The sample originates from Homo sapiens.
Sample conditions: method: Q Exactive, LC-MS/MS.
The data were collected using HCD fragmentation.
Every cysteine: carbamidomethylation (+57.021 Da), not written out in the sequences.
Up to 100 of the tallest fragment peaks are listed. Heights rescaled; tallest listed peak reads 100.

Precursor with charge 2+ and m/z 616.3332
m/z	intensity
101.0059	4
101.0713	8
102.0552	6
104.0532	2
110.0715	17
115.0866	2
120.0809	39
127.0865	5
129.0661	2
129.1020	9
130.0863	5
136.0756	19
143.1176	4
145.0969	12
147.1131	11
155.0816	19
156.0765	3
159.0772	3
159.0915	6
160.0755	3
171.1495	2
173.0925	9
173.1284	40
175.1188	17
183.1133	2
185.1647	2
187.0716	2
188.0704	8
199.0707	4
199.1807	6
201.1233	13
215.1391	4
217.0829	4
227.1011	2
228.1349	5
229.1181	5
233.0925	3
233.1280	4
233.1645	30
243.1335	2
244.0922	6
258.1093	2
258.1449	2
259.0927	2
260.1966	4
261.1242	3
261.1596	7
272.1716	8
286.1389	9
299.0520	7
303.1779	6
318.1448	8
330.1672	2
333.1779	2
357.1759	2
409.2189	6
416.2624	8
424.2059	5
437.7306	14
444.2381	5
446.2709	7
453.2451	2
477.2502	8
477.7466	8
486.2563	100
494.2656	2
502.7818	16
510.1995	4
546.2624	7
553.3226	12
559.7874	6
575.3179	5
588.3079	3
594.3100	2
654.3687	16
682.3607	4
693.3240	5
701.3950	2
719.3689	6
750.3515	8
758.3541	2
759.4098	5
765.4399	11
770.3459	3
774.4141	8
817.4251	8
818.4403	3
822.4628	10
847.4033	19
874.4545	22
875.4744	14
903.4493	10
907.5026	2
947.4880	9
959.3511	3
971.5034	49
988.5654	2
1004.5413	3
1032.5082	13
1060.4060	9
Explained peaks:
y1 +R 175.1188
y2 +Q 303.1779
y3 +L 416.2624
y4 +H 553.3226
y5 +T 654.3687
y6 +Y 817.4251
y6(2+) 409.2189
y7 +G 874.4545
y7(2+) 437.7306
y8 +P 971.5034
y8(2+) 486.2563
y9(2+) +F 559.7874
b2 +LF 261.1596
y8-H2O(2+) 477.2502
y8-NH3(2+) 477.7466
a2 233.1645
internal PG-CO 127.0865
internal PG 155.0816
internal PGY 318.1448
immonium Q 101.0713
immonium H 110.0715
immonium F 120.0809
immonium Y 136.0756
Top candidate: LFPGYTHLQR
ID confidence: 99%
PTMs: none
Chemical formula: C58H86N16O14
Precursor mass error: +0.7 ppm
Intensity explained: 49%
Protein match: Argininosuccinate lyase (ASL, P04424)
Position in protein: 154-163
Species: Homo sapiens
Residues the ladder does not order: none